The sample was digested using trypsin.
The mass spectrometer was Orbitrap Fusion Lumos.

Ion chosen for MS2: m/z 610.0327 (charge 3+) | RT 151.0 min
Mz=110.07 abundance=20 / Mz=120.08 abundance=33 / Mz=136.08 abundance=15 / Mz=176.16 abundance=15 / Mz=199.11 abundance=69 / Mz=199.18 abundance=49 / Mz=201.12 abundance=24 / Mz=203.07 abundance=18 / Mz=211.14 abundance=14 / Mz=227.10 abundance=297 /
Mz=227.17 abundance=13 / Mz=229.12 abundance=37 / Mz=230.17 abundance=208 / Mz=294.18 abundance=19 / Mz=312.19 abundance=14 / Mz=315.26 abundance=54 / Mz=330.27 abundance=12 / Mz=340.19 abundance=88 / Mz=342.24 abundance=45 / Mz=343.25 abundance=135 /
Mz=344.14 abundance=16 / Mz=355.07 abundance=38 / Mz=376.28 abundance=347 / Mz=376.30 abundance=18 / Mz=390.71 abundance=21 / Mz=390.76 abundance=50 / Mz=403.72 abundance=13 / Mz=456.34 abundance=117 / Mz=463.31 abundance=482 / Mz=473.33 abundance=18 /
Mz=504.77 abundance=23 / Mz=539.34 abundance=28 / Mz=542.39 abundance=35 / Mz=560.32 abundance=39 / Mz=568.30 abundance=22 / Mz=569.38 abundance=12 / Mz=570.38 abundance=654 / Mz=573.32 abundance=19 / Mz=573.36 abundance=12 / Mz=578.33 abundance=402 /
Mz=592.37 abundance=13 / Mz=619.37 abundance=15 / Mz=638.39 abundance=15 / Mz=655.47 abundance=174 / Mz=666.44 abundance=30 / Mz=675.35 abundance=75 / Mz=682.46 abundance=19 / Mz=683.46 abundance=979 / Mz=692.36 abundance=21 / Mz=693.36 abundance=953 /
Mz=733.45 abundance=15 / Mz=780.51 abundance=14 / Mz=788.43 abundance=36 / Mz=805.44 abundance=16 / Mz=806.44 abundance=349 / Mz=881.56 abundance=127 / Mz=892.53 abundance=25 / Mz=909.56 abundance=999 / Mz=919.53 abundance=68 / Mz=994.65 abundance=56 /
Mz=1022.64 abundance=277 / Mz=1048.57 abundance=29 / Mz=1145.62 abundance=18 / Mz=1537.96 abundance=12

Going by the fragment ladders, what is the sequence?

Taking the precursor at m/z 610.0327 with its charge of 3+, we get a neutral mass of 1827.076 Da.

y series, read from the C-terminus, beginning at water plus a proton (19.018):
y1 376.28: +357.26 = K(+229.16)
y2 463.31: +87.03 = S
y3 578.33: +115.02 = D
y4 693.36: +115.03 = D
y5 806.44: +113.08 = L/I
y6 919.53: +113.09 = L/I
y7 1048.57: +129.04 = E
y8 1145.62: +97.05 = P
Mass difference, last y ion to MH+: 682.46 = an unread stretch

From the N-terminus, the b series, with one proton (1.007) as its origin:
b1 343.25: +342.24 = L/I with the terminal +229.16
b2 456.34: +113.09 = L/I
b3 570.38: +114.04 = N
b4 683.46: +113.08 = L/I
b5 780.51: +97.05 = P
b6 909.56: +129.05 = E
b7 1022.64: +113.08 = L/I

Match: (+229.16)-ILNLPELIDDSK(+229.16), calculated mass 1827.076 Da. The mass differences alone cannot distinguish L from I.

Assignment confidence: 99%
Peaks accounted for: 376.28 (y1), 463.31 (y2), 578.33 (y3), 693.36 (y4), 806.44 (y5), 403.72 (y5²⁺), 919.53 (y6), 1048.57 (y7), 1145.62 (y8), 573.32 (y8²⁺), 343.25 (b1), 456.34 (b2), 570.38 (b3), 683.46 (b4), 780.51 (b5), 909.56 (b6), 1022.64 (b7), 560.32 (y3-H2O), 675.35 (y4-H2O), 788.43 (y5-H2O), 666.44 (b4-NH3), 892.53 (b6-NH3), 315.26 (a1), 542.39 (a3), 655.47 (a4), 881.56 (a6), 994.65 (a7), 199.11 (internal PE-CO), 199.18 (internal LI-CO), 201.12 (internal ID-CO), 203.07 (internal DS), 211.14 (internal LP), 227.10 (internal PE), 227.17 (internal LI), 229.12 (internal ID), 340.19 (internal LPE), 344.14 (internal IDD), 568.30 (internal PELID), 230.17 (whole tag)